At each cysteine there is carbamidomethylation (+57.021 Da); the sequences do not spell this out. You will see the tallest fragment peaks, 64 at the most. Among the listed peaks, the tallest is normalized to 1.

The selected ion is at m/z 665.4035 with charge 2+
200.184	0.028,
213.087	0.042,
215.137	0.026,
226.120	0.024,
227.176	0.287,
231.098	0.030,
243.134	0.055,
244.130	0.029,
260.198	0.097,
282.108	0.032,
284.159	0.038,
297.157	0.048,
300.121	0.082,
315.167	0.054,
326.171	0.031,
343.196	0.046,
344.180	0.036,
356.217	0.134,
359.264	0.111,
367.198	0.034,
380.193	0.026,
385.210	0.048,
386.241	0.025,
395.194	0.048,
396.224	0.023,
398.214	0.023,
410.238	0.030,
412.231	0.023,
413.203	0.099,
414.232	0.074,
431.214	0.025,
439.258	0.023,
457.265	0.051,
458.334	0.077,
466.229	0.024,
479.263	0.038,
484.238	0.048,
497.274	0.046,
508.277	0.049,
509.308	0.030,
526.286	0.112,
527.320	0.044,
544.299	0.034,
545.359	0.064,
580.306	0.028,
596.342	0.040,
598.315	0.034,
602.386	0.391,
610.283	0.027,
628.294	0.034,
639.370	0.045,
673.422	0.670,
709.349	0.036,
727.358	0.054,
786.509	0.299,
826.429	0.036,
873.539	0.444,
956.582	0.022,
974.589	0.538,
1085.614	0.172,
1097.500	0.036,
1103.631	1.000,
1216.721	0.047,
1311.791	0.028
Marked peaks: 213.087 [int ET-H2O]; 226.120 [int GSV-H2O]; 227.176 [b2]; 231.098 [int ET]; 243.134 [int IE]; 244.130 [int GSV]; 260.198 [y2]; 315.167 [int AGSV]; 326.171 [int IET-H2O]; 343.196 [int GSVV]; 344.180 [int IET]; 356.217 [b3]; 359.264 [y3]; 431.214 [int IETS]; 439.258 [b4-H2O]; 457.265 [b4]; 458.334 [y4]; 526.286 [b5-H2O]; 544.299 [b5]; 545.359 [y5]; 602.386 [y6]; 639.370 [b6-H2O]; 673.422 [y7]; 786.509 [y8]; 873.539 [y9]; 956.582 [y10-H2O]; 974.589 [y10]; 1085.614 [y11-H2O]; 1103.631 [y11]; 1216.721 [y12]
Call: LIETSIAGSVVLK
Chance of being right: 99%
Chemical formula: C60H108N14O19
Monoisotopic mass: 1328.7915 Da
Precursor error: +0.7 ppm
Explained intensity: 79%
Backbone bonds with an ion: 11 of 12
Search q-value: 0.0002
Measured neutral mass: 1328.792 Da

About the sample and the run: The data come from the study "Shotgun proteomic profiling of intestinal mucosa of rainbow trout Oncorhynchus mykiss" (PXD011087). This one is from Oncorhynchus mykiss. Experimental condition: material: posterior intestinal mucosa; treatment: Yersinia ruckeri biotype 2 (A7959-11) bath exposure; time: 3 days post exposure; extract: FASP tryptic digest. Digestion was done with trypsin. Measurements were performed with TripleTOF 5600 as the instrument.